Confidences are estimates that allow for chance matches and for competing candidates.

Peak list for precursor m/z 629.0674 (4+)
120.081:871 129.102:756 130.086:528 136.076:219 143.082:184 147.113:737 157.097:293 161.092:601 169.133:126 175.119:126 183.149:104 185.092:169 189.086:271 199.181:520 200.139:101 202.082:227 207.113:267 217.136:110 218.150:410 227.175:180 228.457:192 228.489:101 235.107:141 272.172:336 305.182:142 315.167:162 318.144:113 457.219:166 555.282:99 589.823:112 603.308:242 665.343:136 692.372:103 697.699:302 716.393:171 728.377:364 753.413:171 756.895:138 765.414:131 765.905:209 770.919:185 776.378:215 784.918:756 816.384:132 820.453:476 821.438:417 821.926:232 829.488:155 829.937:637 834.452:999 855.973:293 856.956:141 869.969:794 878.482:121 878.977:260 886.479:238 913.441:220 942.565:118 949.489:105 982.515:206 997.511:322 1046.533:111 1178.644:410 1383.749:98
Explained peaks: immonium F at 120.08; y1-H2O at 129.10; y1-NH3 at 130.09; y1 at 147.11; a2 at 161.09; b2 at 189.09; y3 at 305.18; b3-H2O at 318.14; y11++ at 589.82; y18+++ at 665.34; y19+++ at 697.70; y7 at 753.41; y9 at 982.52; y18++ at 997.51; y11 at 1178.64
Best match: TSFSPPALEMHHPVTQSTFLGTK
Match probability: 0.90
Error: -0.6 ppm
Taxon: Homo sapiens
Observed mass: 2512.240 Da
Order taken from the database: T1-S2, F3-S4, P6-H12, P13-V14, T15-Q16, S17-L20, G21-T22

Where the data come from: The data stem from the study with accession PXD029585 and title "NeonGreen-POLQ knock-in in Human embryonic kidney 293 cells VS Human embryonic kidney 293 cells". Taxonomy: Homo sapiens. The sample: strain: HEK-293T; material: nuclear extract; extract: mNeonGreen-Trap immunoprecipitation. Peptides were generated by digestion with trypsin. Peptides were fragmented with HCD and the spectra were recorded on Orbitrap Exploris 480.